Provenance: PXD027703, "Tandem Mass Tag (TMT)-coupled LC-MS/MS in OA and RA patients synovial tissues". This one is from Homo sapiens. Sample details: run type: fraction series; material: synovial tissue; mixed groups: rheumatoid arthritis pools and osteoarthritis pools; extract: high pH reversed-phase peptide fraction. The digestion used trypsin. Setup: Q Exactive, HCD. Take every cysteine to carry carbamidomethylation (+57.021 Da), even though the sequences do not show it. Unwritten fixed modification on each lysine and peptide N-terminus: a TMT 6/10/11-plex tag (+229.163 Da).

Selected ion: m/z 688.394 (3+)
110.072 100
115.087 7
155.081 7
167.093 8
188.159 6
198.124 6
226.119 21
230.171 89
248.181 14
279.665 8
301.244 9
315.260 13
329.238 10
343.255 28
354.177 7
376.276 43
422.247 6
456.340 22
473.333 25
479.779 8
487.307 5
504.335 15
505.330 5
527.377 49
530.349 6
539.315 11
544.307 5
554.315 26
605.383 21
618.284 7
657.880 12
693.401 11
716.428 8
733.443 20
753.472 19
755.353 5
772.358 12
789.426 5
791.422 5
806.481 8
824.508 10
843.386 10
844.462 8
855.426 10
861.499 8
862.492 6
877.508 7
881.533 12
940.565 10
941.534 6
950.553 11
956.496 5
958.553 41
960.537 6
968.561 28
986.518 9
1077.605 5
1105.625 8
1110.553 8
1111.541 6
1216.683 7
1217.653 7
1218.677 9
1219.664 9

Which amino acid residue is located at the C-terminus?
It is lysine (K).

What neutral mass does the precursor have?
Mass (neutral) 2062.160 Da, computed as (m/z − 1.00728) × 3.

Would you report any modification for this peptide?
The answer is no.

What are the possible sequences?
1) LLAPEAGSHPQQTQK (high)

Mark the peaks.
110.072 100 imm(H)
115.087 7 ?
155.081 7 ?
167.093 8 ?
188.159 6 ?
198.124 6 internal-PQ-28
226.119 21 internal-PQ
230.171 89 cleaved tag
248.181 14 ?
279.665 8 ?
301.244 9 ?
315.260 13 a1
329.238 10 ?
343.255 28 b1
354.177 7 internal-PQQ
376.276 43 y1
422.247 6 y5-18^2
456.340 22 b2
473.333 25 ?
479.779 8 y6^2
487.307 5 y2-17
504.335 15 y2
505.330 5 ?
527.377 49 b3
530.349 6 ?
539.315 11 ?
544.307 5 b9-18^2
554.315 26 ?
605.383 21 y3
618.284 7 ?
657.880 12 ?
693.401 11 ?
716.428 8 ?
733.443 20 y4
753.472 19 b5
755.353 5 ?
772.358 12 ?
789.426 5 ?
791.422 5 ?
806.481 8 ?
824.508 10 b6
843.386 10 ?
844.462 8 b14^2
855.426 10 ?
861.499 8 y5
862.492 6 ?
877.508 7 ?
881.533 12 b7
940.565 10 a8
941.534 6 y6-17
950.553 11 b8-18
956.496 5 ?
958.553 41 y6
960.537 6 ?
968.561 28 b8
986.518 9 ?
1077.605 5 y7-18
1105.625 8 b9
1110.553 8 ?
1111.541 6 ?
1216.683 7 ?
1217.653 7 ?
1218.677 9 ?
1219.664 9 ?

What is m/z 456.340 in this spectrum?
m/z 456.340 = b2; the first 2 residues (LL), charge 1+.